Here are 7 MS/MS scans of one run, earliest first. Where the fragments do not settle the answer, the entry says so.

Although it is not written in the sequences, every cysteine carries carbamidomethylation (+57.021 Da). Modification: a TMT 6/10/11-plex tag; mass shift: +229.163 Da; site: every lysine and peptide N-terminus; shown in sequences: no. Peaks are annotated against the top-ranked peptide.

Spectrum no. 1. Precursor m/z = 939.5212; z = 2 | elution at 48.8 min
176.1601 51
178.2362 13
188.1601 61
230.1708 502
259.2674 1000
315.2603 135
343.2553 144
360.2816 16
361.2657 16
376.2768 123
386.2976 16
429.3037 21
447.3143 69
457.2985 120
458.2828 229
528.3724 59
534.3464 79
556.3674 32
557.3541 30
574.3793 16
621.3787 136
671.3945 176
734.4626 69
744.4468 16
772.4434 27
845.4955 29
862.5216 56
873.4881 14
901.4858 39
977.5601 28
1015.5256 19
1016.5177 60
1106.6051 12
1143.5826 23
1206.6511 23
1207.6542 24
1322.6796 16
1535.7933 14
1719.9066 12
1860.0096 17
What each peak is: whole tag at 230.1708, b4 at 671.3945, b1 at 343.2553, y4 at 621.3787, a1 at 315.2603, y1 at 376.2768, b2 at 457.2985, y3 at 534.3464, y5 at 734.4626, y2 at 447.3143, b7 at 1016.5177, a3 at 528.3724, y6 at 862.5216, b6 at 901.4858, b3 at 556.3674, y6-NH3 at 845.4955, b5 at 772.4434, a2 at 429.3037, a5 at 744.4468, y10 at 1322.6796, y12 at 1535.7933, a6 at 873.4881
Likeliest peptide: INVN[+0.9840]TEN[+0.9840]QISSAK (confidence 85%); else IN[+0.9840]VNTEN[+0.9840]QISSAK (confidence 5%)
Protein: Probable fructose-bisphosphate aldolase (fbaA, P13243) | Residues: 230-242

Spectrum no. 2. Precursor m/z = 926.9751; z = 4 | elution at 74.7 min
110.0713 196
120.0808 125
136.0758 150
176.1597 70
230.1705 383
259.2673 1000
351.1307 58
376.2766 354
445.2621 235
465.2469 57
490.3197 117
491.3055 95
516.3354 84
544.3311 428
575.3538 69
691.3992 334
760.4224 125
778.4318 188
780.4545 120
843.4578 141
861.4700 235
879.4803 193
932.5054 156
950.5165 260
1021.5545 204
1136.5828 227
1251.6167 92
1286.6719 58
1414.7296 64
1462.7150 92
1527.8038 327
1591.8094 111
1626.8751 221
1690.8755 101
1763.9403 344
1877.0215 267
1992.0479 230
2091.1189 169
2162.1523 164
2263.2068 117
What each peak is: b3 at 544.3311, whole tag at 230.1705, y1 at 376.2766, y14-CH4SO at 1763.9403, b4 at 691.3992, y12-CH4SO at 1527.8038, y15-CH4SO at 1877.0215, b7 at 950.5165, b2 at 445.2621, b6-H2O at 861.4700, y16-CH4SO at 1992.0479, b9 at 1136.5828, y13-CH4SO at 1626.8751, b8 at 1021.5545, immonium H at 110.0713, b6 at 879.4803, b5 at 778.4318, y17-CH4SO at 2091.1189, y18-CH4SO at 2162.1523, b7-H2O at 932.5054, b5-H2O at 760.4224, immonium F at 120.0808, y19-CH4SO at 2263.2068, y12 at 1591.8094, y13 at 1690.8755, y2 at 491.3055, b12-NH3 at 1462.7150, a3 at 516.3354, int VDIH at 465.2469
Likeliest peptide: SQVFSTAADNQTAVDIHVLQGERPM[+15.9949]SADN[+0.9840]K (confidence 70%); else SQVFSTAADNQTAVDIHVLQGERPM[+15.9949]SADNK selected as M+1 (confidence 5%); else SQVFSTAADNQTAVDIHVLQ[+0.9840]GERPM[+15.9949]SADNK (confidence 5%); else SQVFSTAADN[+0.9840]QTAVDIHVLQGERPM[+15.9949]SADNK (confidence 5%)
Protein: Chaperone protein DnaK (dnaK, P17820) | Residues: 393-422

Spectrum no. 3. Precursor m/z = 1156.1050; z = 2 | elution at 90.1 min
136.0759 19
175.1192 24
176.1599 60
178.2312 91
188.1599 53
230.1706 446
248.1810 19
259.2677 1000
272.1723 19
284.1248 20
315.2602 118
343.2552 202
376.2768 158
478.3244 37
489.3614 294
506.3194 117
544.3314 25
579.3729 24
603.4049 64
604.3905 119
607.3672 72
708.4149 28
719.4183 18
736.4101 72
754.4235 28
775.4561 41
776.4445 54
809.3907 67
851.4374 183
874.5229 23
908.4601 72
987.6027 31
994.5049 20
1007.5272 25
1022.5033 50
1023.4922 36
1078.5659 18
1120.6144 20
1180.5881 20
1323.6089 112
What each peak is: whole tag at 230.1706, y2 at 489.3614, b1 at 343.2552, b5 at 851.4374, y1 at 376.2768, y3 at 604.3905, a1 at 315.2602, b2 at 506.3194, b9 at 1323.6089, b6 at 908.4601, b4 at 736.4101, b3 at 607.3672, b7 at 1022.5033, y5 at 775.4561, a2 at 478.3244, y7 at 987.6027, a4 at 708.4149, a3 at 579.3729, y6 at 874.5229, a7 at 994.5049, immonium Y at 136.0759
Likeliest peptide: LYTEDGNWDLVGNN[+0.9840]LK selected as M+1 (confidence 45%); else LYTEDGNWDLVGN[+0.9840]NLK selected as M+1 (confidence 40%)
Protein: Catalase X (katX, P94377) | Residues: 149-164

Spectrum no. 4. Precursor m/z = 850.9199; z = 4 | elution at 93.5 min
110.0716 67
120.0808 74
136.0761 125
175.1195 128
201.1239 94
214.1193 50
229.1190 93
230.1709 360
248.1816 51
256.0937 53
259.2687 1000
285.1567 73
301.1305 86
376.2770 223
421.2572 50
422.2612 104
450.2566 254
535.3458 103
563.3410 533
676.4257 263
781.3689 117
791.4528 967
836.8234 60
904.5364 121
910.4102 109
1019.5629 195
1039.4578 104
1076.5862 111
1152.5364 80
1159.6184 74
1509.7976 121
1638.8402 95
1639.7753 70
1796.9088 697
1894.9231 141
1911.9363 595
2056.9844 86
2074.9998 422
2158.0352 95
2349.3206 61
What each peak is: b5 at 791.4528, y13 at 1796.9088, y14 at 1911.9363, b3 at 563.3410, y15 at 2074.9998, whole tag at 230.1709, b4 at 676.4257, b2 at 450.2566, b7 at 1019.5629, y14-NH3 at 1894.9231, y1 at 175.1195, immonium Y at 136.0761, y10 at 1509.7976, b6 at 904.5364, y6 at 781.3689, b8 at 1076.5862, y7 at 910.4102, y8 at 1039.4578, a2 at 422.2612, a3 at 535.3458, y16-CH4SO at 2158.0352, y11 at 1638.8402, int ID-CO at 201.1239, int ID at 229.1190, y15-H2O at 2056.9844, y9 at 1152.5364, b9-H2O at 1159.6184, immonium F at 120.0808, y3 at 421.2572
Likeliest peptide: GYLIDLDGTM[+15.9949]YN[+0.9840]GTEKIEEACEFVR selected as M+2 (confidence 90%)
Protein: 5'-nucleotidase YutF (yutF, O32125) | Residues: 6-30

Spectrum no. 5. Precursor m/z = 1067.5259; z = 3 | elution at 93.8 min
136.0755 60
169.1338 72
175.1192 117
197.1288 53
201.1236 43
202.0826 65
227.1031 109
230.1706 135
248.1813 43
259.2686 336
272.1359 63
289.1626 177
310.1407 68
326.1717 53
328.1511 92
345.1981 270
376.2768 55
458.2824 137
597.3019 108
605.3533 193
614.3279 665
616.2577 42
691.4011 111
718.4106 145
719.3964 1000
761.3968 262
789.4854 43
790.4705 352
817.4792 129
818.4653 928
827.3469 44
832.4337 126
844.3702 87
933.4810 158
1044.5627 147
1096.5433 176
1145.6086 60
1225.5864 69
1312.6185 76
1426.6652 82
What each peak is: b4 at 719.3964, b5 at 818.4653, y5 at 614.3279, a5 at 790.4705, b1 at 345.1981, y6 at 761.3968, b3 at 605.3533, y2 at 289.1626, y9 at 1096.5433, y8 at 933.4810, b7 at 1044.5627, b2 at 458.2824, whole tag at 230.1706, y7 at 832.4337, y1 at 175.1192, a4 at 691.4011, int PE at 227.1031, y5-NH3 at 597.3019, int PET at 328.1511, y12 at 1426.6652, y11 at 1312.6185, int VP-CO at 169.1338, y10 at 1225.5864, int PET-H2O at 310.1407, int SN at 202.0826, y2-NH3 at 272.1359, immonium Y at 136.0755, b8 at 1145.6086, int VP at 197.1288, int VPE at 326.1717, int PETSSN at 616.2577
Likeliest peptide: N[+0.9840]LFNVPETSSNLDINSEYTAFPVENR (confidence 99%)
Protein: Global transcriptional regulator CodY (codY, P39779) | Residues: 78-103

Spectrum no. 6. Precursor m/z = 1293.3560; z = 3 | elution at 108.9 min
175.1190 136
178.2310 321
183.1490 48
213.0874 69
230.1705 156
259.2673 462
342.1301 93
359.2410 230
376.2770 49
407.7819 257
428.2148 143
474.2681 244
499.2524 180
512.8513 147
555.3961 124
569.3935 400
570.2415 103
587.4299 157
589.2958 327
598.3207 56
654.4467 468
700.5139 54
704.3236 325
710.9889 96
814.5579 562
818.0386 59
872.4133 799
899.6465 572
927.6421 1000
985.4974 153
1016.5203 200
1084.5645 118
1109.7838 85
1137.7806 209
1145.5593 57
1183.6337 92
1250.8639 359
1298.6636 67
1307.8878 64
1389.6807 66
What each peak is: b4 at 927.6421, y8 at 872.4133, a4 at 899.6465, b3 at 814.5579, b8(2+) at 654.4467, b6(2+) at 569.3935, b7 at 1250.8639, y5 at 589.2958, y6 at 704.3236, b3(2+) at 407.7819, y4 at 474.2681, y3 at 359.2410, b6 at 1137.7806, b1 at 587.4299, whole tag at 230.1705, y9 at 985.4974, b5(2+) at 512.8513, y1 at 175.1190, y10 at 1084.5645, int PDEID at 570.2415, b9(2+) at 710.9889, int PDE at 342.1301, y11 at 1183.6337, a6 at 1109.7838, int DP at 213.0874, y12 at 1298.6636, b8 at 1307.8878, b11(2+) at 818.0386, b2 at 700.5139
Likeliest peptide: KLNIPIIGIVDTN[+0.9840]CDPDEIDVVIPAN[+0.9840]DDAIR (confidence 55%); else KLNIPIIGIVDTNCDPDEIDVVIPAN[+0.9840]DDAIR selected as M+1 (confidence 35%)
Protein: Small ribosomal subunit protein uS2 (rpsB, P21464) | Residues: 178-208

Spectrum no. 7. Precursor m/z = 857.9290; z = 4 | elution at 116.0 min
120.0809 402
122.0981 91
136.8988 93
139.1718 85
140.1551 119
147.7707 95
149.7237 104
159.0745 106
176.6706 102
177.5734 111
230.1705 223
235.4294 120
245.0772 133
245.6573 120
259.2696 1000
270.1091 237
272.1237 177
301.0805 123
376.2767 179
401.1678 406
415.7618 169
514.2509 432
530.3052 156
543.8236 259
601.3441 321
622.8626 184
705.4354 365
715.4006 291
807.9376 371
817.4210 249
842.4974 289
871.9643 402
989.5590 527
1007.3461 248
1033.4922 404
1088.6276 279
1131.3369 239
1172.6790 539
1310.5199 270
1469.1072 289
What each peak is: y9 at 1033.4922, immonium F at 120.0809, b12(2+) at 871.9643, b11(2+) at 807.9376, y5 at 601.3441, b9(2+) at 715.4006, b5(2+) at 543.8236, y7 at 817.4210, whole tag at 230.1705, b7(2+) at 622.8626, b3(2+) at 415.7618, y4 at 530.3052
Likeliest peptide: KQ[+0.9840]NQQSAGQQGQFGTEFASETDAQQVR selected as M+1 (confidence 90%)
Protein: Small, acid-soluble spore protein gamma-type (sspE, P07784) | Residues: 44-70

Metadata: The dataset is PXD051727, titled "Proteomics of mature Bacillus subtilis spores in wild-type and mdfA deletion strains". Sample organism: Bacillus subtilis PY79. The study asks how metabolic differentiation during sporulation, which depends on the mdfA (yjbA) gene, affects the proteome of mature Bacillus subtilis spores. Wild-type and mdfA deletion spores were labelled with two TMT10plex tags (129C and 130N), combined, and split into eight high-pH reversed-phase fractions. Recorded for this sample: strain: PY79; material: mature spores; extract: high pH reversed-phase peptide fraction; fraction: 3. The peptides come from proteins digested with trypsin. Source instrument: Orbitrap Fusion.